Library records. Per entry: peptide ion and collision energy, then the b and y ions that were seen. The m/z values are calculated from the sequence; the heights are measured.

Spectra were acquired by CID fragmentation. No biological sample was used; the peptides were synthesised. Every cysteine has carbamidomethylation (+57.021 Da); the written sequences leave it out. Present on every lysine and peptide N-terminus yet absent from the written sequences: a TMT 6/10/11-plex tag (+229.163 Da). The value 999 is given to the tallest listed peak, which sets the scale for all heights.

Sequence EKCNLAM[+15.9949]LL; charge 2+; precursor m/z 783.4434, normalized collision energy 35
Mz = 359.213 | rel = 40 | annotation = b1
Mz = 392.221 | rel = 20 | annotation = y3
Mz = 495.776 | rel = 120 | annotation = b4^2
Mz = 552.318 | rel = 280 | annotation = b5^2
Mz = 587.836 | rel = 559 | annotation = b6^2
Mz = 661.354 | rel = 999 | annotation = b7^2
Mz = 716.471 | rel = 70 | annotation = b2
Mz = 717.896 | rel = 749 | annotation = b8^2
Mz = 876.501 | rel = 10 | annotation = b3
Mz = 990.544 | rel = 40 | annotation = b4
Mz = 1103.628 | rel = 80 | annotation = b5
Mz = 1174.665 | rel = 120 | annotation = b6
Mz = 1207.674 | rel = 30 | annotation = y8
Mz = 1321.701 | rel = 10 | annotation = b7

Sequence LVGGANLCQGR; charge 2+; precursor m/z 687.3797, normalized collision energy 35
Mz = 232.140 | rel = 10 | annotation = y2
Mz = 343.254 | rel = 549 | annotation = b1
Mz = 360.199 | rel = 30 | annotation = y3
Mz = 409.701 | rel = 20 | annotation = y7^2
Mz = 442.323 | rel = 370 | annotation = b2
Mz = 499.344 | rel = 120 | annotation = b3
Mz = 516.256 | rel = 30 | annotation = y10^2
Mz = 520.230 | rel = 70 | annotation = y4
Mz = 556.366 | rel = 80 | annotation = b4
Mz = 627.403 | rel = 120 | annotation = b5
Mz = 633.314 | rel = 80 | annotation = y5
Mz = 741.446 | rel = 320 | annotation = b6
Mz = 747.357 | rel = 90 | annotation = y6
Mz = 818.394 | rel = 50 | annotation = y7
Mz = 854.530 | rel = 290 | annotation = b7
Mz = 875.415 | rel = 170 | annotation = y8
Mz = 932.437 | rel = 949 | annotation = y9
Mz = 1014.560 | rel = 160 | annotation = b8
Mz = 1031.505 | rel = 999 | annotation = y10
Mz = 1142.619 | rel = 70 | annotation = b9
Mz = 1199.640 | rel = 110 | annotation = b10

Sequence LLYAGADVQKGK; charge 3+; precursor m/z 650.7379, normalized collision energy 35
Mz = 343.254 | rel = 140 | annotation = b1
Mz = 376.276 | rel = 20 | annotation = y1
Mz = 395.781 | rel = 40 | annotation = y3^2
Mz = 433.297 | rel = 90 | annotation = y2
Mz = 456.338 | rel = 130 | annotation = b2
Mz = 459.810 | rel = 60 | annotation = y4^2
Mz = 509.345 | rel = 999 | annotation = y5^2
Mz = 566.858 | rel = 50 | annotation = y6^2
Mz = 602.377 | rel = 20 | annotation = y7^2
Mz = 619.402 | rel = 100 | annotation = b3
Mz = 630.887 | rel = 170 | annotation = y8^2
Mz = 666.406 | rel = 150 | annotation = y9^2
Mz = 690.439 | rel = 70 | annotation = b4
Mz = 747.460 | rel = 220 | annotation = b5
Mz = 759.458 | rel = 60 | annotation = b10^2
Mz = 787.969 | rel = 20 | annotation = b11^2
Mz = 790.555 | rel = 40 | annotation = y3
Mz = 804.480 | rel = 210 | annotation = y11^2
Mz = 818.497 | rel = 40 | annotation = b6
Mz = 918.614 | rel = 20 | annotation = y4
Mz = 933.524 | rel = 320 | annotation = b7
Mz = 1017.682 | rel = 10 | annotation = y5
Mz = 1032.593 | rel = 20 | annotation = b8
Mz = 1160.651 | rel = 10 | annotation = b9

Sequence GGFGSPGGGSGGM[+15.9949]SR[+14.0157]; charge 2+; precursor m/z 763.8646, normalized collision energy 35
Mz = 635.335 | rel = 30 | annotation = b5
Mz = 732.388 | rel = 999 | annotation = b6
Mz = 892.394 | rel = 20 | annotation = y10
Mz = 1338.595 | rel = 10 | annotation = b14

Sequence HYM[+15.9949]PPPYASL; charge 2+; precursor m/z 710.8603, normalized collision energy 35
Mz = 367.229 | rel = 30 | annotation = b1
Mz = 436.220 | rel = 50 | annotation = b5^2
Mz = 484.747 | rel = 20 | annotation = b6^2
Mz = 530.292 | rel = 80 | annotation = b2
Mz = 550.287 | rel = 40 | annotation = y5
Mz = 566.278 | rel = 340 | annotation = b7^2
Mz = 601.797 | rel = 470 | annotation = b8^2
Mz = 645.313 | rel = 310 | annotation = b9^2
Mz = 647.340 | rel = 80 | annotation = y6
Mz = 677.328 | rel = 999 | annotation = b3
Mz = 744.393 | rel = 709 | annotation = y7
Mz = 774.381 | rel = 60 | annotation = b4
Mz = 871.433 | rel = 30 | annotation = b5
Mz = 891.428 | rel = 30 | annotation = y8
Mz = 1054.491 | rel = 10 | annotation = y9
Mz = 1131.549 | rel = 40 | annotation = b7
Mz = 1202.587 | rel = 40 | annotation = b8